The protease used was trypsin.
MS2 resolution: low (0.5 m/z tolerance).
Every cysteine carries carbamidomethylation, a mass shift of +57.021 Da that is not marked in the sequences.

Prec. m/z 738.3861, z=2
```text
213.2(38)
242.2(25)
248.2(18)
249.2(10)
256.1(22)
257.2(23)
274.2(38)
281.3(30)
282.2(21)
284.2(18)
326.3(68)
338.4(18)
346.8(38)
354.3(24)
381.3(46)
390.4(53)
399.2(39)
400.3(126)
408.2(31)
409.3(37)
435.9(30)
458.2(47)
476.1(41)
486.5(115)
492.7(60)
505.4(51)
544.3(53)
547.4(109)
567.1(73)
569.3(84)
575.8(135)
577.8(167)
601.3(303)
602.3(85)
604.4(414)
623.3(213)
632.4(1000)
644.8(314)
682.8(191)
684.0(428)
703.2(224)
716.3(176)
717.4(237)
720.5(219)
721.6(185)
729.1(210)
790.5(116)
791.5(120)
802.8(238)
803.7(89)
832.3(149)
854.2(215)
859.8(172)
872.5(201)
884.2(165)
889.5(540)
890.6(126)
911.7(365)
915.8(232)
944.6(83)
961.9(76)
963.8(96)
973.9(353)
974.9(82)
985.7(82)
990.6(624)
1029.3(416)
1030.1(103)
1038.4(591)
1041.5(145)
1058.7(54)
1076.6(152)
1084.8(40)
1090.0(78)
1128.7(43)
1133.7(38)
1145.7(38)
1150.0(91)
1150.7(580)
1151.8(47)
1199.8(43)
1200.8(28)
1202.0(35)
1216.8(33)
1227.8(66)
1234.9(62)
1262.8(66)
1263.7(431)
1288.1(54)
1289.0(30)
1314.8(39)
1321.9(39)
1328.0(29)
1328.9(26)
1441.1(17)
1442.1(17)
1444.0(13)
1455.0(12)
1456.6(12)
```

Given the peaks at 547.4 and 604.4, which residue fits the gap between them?
Subtraction gives 57.0, which matches the residue mass of glycine (G) (57.0).

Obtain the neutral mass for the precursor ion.
1474.758 Da; that is (m/z − 1.00728) times 2.

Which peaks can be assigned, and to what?
213.2 is b2, 242.2 is y2, 326.3 is b3, 400.3 is y4, 486.5 is b4, 547.4 is y5, 569.3 is b5-H2O, 575.8 is y11++, 604.4 is y6, 632.4 is y12++, 717.4 is y7, 872.5 is b8, 889.5 is y9, 890.6 is y9 M+1, 990.6 is y10, 1058.7 is b10-H2O, 1076.6 is b10, 1133.7 is y11-NH3, 1145.7 is b11-H2O, 1150.7 is y11, 1151.8 is y11 M+1, 1216.8 is b12-H2O, 1263.7 is y12, 1321.9 is b13

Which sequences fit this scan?
VILCTGDIGFSASK(+8.01)
Confidence in the match: 0.99

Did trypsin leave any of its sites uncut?
Zero missed sites.